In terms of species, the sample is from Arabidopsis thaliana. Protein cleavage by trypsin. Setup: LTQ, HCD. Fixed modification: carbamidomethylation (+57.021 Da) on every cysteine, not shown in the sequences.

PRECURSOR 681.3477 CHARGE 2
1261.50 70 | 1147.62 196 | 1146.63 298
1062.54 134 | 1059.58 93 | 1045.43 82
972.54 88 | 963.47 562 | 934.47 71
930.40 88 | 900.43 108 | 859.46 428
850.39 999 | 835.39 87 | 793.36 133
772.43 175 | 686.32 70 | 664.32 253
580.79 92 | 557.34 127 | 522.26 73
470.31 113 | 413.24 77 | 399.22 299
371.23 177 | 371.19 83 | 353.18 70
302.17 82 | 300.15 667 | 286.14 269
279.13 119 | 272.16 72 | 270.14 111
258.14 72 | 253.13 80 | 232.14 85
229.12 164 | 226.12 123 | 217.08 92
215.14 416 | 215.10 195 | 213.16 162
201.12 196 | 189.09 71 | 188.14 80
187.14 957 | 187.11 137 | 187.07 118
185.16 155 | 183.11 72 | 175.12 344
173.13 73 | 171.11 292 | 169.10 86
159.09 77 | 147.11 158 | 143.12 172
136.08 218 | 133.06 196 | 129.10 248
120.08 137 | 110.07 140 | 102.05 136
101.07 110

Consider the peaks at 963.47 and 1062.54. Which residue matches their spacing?
The difference is 99.07, which corresponds to valine (V), residue mass 99.07.

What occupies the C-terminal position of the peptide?
Residue: arginine (R).

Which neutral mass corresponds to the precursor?
Computed: 1360.681 Da. Method: (m/z − 1.00728) × 2.

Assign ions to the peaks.
- y1 +R, 175.12
- y6, 664.32
- y7 +E, 793.36
- y8 +G, 850.39
- y9 +L, 963.47
- y10 +V, 1062.54
- b2 +LG, 171.11
- b3 +E, 300.15
- b4 +V, 399.22
- a2, 143.12
- a3, 272.16
- int GEV, 286.14
- E immonium, 102.05

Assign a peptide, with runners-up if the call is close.
#1 LGEVLGESSESVR | 0.99

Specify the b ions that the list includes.
b2, b3 and b4.